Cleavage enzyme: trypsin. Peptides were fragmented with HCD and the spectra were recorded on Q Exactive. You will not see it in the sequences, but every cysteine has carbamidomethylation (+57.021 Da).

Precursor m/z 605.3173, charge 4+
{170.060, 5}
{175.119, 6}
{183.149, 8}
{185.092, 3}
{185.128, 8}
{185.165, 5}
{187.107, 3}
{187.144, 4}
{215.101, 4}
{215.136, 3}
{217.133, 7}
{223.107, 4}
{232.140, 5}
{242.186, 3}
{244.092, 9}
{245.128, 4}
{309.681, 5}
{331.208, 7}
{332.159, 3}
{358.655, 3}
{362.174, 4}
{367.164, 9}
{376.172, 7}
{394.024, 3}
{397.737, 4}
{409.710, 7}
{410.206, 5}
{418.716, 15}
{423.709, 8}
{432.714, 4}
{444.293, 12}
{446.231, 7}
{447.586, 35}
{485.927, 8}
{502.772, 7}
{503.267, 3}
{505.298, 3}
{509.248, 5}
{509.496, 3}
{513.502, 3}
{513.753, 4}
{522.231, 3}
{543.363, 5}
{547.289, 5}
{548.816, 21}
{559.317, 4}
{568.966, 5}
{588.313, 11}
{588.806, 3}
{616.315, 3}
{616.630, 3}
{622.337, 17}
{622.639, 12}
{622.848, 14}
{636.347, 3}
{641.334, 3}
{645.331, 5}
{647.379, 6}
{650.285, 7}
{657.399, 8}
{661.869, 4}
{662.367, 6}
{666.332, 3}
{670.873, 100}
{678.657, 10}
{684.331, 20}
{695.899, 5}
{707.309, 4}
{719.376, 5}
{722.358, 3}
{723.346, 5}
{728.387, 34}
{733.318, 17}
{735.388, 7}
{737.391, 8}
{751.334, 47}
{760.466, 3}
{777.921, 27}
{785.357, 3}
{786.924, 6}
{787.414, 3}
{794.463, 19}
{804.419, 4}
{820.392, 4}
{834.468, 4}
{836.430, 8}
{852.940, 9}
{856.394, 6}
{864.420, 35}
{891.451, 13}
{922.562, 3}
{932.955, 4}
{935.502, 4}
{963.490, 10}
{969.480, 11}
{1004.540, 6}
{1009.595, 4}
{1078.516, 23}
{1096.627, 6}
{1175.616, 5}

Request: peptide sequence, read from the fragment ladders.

Taking the precursor at m/z 605.3173 with its charge of 4+, we get a neutral mass of 2417.240 Da.

Beginning at water plus a proton (19.018), read the y ions from the C-terminus:
y1 175.119: +156.101 = R
y2 232.140: +57.021 = G
y3 331.208: +99.068 = V
y4 444.293: +113.085 = L/I
y5 543.363: +99.070 = V
y6 657.399: +114.036 = N
y7 794.463: +137.064 = H
y8 922.562: +128.099 = K
y9 1009.595: +87.033 = S
y10 1096.627: +87.032 = S
Going from the last y ion to the whole peptide (MH+): 1321.62 = an unresolved gap

b ions, from the N-terminus, starting at a proton (1.007):
b(n) 522.231: +521.224 = an unresolved gap
b(n) 650.285: +128.054 = Q
b(n) 751.334: +101.049 = T
b(n) 864.420: +113.086 = L/I
b(n) 963.490: +99.070 = V
b(n) 1078.516: +115.026 = D

The complement of y 1096.627 lies 244.11 from b 1078.516: a gap consistent with F + P, or L/I + M

Putting the steps together: [521.224]QTLVD[244.11]SSKHNVLVGR. This is not a full sequence. Each L may be isoleucine.

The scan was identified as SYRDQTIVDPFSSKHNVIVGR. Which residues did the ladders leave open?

Gap 521.224 -> SYRD (521.223)
Gap 244.11 -> PF (244.121)
Whole peptide: calculated 2417.245 Da, measured 2417.240.

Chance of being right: 99%
Peak annotations: 175.119 y1+, 187.107 int. VD-CO, 215.101 int. VD, 217.133 int. PF-CO, 223.107 a2+, 232.140 y2+, 244.092 int. DQ, 245.128 int. PF, 331.208 y3+, 332.159 int. PFS, 367.164 b6-H2O++, 376.172 b6++, 397.737 y7++, 423.709 b7-H2O++, 432.714 b7++, 444.293 y4+, 447.586 y12+++, 485.927 y13+++, 505.298 y9++, 522.231 b4+, 543.363 y5+, 547.289 int. PFSSK, 548.816 y10++, 650.285 b5+, 657.399 y6+, 661.869 y12-H2O++, 662.367 y12-NH3++, 670.873 y12++, 719.376 y13-H2O++, 723.346 a6+, 728.387 y13++, 733.318 b6-H2O+, 751.334 b6+, 777.921 y14++, 794.463 y7+, 834.468 y15++, 836.430 a7+, 864.420 b7+, 922.562 y8+, 963.490 b8+, 1009.595 y9+, 1078.516 b9+, 1096.627 y10+